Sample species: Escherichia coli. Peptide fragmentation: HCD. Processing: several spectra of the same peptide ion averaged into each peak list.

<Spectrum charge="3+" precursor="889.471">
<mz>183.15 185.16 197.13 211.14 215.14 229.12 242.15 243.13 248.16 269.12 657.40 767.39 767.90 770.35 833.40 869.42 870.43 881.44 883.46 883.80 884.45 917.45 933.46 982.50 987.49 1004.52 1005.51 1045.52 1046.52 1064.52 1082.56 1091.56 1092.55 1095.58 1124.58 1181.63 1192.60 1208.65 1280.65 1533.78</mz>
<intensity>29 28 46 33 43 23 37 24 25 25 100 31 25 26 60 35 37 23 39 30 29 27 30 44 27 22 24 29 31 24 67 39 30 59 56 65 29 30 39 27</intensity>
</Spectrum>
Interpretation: ELKLDYELKPM[+15.9949]DF[+0.9840]SGIIPALQTK
Match probability: 0.60
Fragment assignments: 657.40 = y6, 215.14 = a2, 883.80 = precursor-17^3+, 1045.52 = b18-17^2+, 248.16 = y2, 767.90 = y14^2+, 243.13 = b2, 1005.51 = b17^2+